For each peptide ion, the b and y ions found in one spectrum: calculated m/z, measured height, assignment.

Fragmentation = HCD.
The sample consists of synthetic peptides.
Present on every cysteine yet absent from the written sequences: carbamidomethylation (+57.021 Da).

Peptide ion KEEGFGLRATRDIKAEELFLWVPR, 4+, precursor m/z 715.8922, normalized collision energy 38
```text
Mz: 175.119; relInt: 0.460; label: y1
Mz: 272.172; relInt: 0.468; label: y2
Mz: 371.240; relInt: 0.309; label: y3
Mz: 387.187; relInt: 0.039; label: b3
Mz: 557.319; relInt: 1.000; label: y4
Mz: 623.339; relInt: 0.026; label: b11++
Mz: 630.343; relInt: 0.048; label: y10++
Mz: 644.338; relInt: 0.093; label: b17+++
Mz: 670.404; relInt: 0.572; label: y5
Mz: 680.852; relInt: 0.072; label: b12++
Mz: 682.032; relInt: 0.068; label: b18+++
Mz: 737.394; relInt: 0.078; label: b13++
Mz: 801.442; relInt: 0.053; label: b14++
Mz: 817.472; relInt: 0.423; label: y6
Mz: 825.460; relInt: 0.141; label: y21+++
Mz: 868.475; relInt: 0.200; label: y22+++
Mz: 901.481; relInt: 0.094; label: b16++
Mz: 911.489; relInt: 0.387; label: y23+++
Mz: 930.556; relInt: 0.096; label: y7
Mz: 966.003; relInt: 0.227; label: b17++
Mz: 972.539; relInt: 0.041; label: y16++
Mz: 1022.545; relInt: 0.089; label: b18++
Mz: 1059.599; relInt: 0.054; label: y8
Mz: 1096.079; relInt: 0.055; label: b19++
Mz: 1152.621; relInt: 0.051; label: b20++
Mz: 1259.678; relInt: 0.040; label: y10
```

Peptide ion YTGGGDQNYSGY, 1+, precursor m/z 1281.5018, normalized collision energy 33
```text
Mz: 182.081; relInt: 0.107; label: y1
Mz: 239.103; relInt: 0.118; label: y2
Mz: 265.118; relInt: 0.194; label: b2
Mz: 322.140; relInt: 0.064; label: b3
Mz: 326.135; relInt: 0.131; label: y3
Mz: 379.161; relInt: 0.149; label: b4
Mz: 436.183; relInt: 0.114; label: b5
Mz: 489.198; relInt: 0.151; label: y4
Mz: 551.210; relInt: 0.650; label: b6
Mz: 603.241; relInt: 0.092; label: y5
Mz: 679.268; relInt: 0.579; label: b7
Mz: 793.311; relInt: 1.000; label: b8
Mz: 903.348; relInt: 0.151; label: y8
Mz: 956.374; relInt: 0.547; label: b9
Mz: 1017.391; relInt: 0.130; label: y10
Mz: 1043.406; relInt: 0.078; label: b10
```

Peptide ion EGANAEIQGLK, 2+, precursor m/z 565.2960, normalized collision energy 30
```text
Mz: 147.113; relInt: 0.341; label: y1
Mz: 187.071; relInt: 0.269; label: b2
Mz: 258.108; relInt: 0.141; label: b3
Mz: 260.197; relInt: 0.061; label: y2
Mz: 317.218; relInt: 0.596; label: y3
Mz: 372.151; relInt: 0.189; label: b4
Mz: 436.745; relInt: 0.074; label: y8++
Mz: 443.188; relInt: 0.056; label: b5
Mz: 445.277; relInt: 0.490; label: y4
Mz: 558.361; relInt: 0.805; label: y5
Mz: 685.315; relInt: 0.045; label: b7
Mz: 687.404; relInt: 1.000; label: y6
Mz: 758.441; relInt: 0.806; label: y7
Mz: 872.484; relInt: 0.478; label: y8
Mz: 943.521; relInt: 0.161; label: y9
Mz: 1000.542; relInt: 0.070; label: y10
```

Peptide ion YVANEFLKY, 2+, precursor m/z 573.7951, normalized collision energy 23
```text
Mz: 182.081; relInt: 0.531; label: y1
Mz: 263.139; relInt: 0.389; label: b2
Mz: 310.176; relInt: 0.215; label: y2
Mz: 334.176; relInt: 0.033; label: b3
Mz: 423.260; relInt: 0.069; label: y3
Mz: 442.729; relInt: 0.019; label: y7++
Mz: 570.329; relInt: 0.023; label: y4
Mz: 577.262; relInt: 0.023; label: b5
Mz: 699.371; relInt: 0.055; label: y5
Mz: 813.414; relInt: 0.097; label: y6
Mz: 837.414; relInt: 0.081; label: b7
Mz: 884.451; relInt: 1.000; label: y7
Mz: 965.509; relInt: 0.163; label: b8
Mz: 983.520; relInt: 0.083; label: y8
```

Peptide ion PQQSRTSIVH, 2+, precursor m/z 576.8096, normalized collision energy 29
```text
Mz: 156.077; relInt: 1.000; label: y1
Mz: 226.119; relInt: 0.096; label: b2
Mz: 255.145; relInt: 0.222; label: y2
Mz: 368.229; relInt: 0.028; label: y3
Mz: 393.199; relInt: 0.063; label: b7++
Mz: 449.741; relInt: 0.071; label: b8++
Mz: 499.275; relInt: 0.081; label: b9++
Mz: 528.283; relInt: 0.088; label: y9++
Mz: 785.390; relInt: 0.038; label: b7
Mz: 799.442; relInt: 0.034; label: y7
Mz: 898.474; relInt: 0.235; label: b8
Mz: 927.501; relInt: 0.125; label: y8
Mz: 997.543; relInt: 0.607; label: b9
```

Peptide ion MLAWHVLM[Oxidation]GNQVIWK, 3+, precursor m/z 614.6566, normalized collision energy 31
```text
Mz: 147.113; relInt: 0.976; label: y1
Mz: 245.132; relInt: 0.664; label: b2
Mz: 316.169; relInt: 0.172; label: b3
Mz: 333.192; relInt: 0.954; label: y2
Mz: 446.276; relInt: 0.197; label: y3
Mz: 545.345; relInt: 0.127; label: y4
Mz: 670.861; relInt: 0.790; label: y11++
Mz: 673.403; relInt: 0.162; label: y5
Mz: 755.389; relInt: 0.164; label: b13++
Mz: 763.900; relInt: 0.204; label: y12++
Mz: 799.419; relInt: 1.000; label: y13++
Mz: 844.468; relInt: 0.587; label: y7
Mz: 855.961; relInt: 0.183; label: y14++
Mz: 991.503; relInt: 0.199; label: y8
Mz: 1104.587; relInt: 0.481; label: y9
Mz: 1203.655; relInt: 0.358; label: y10
```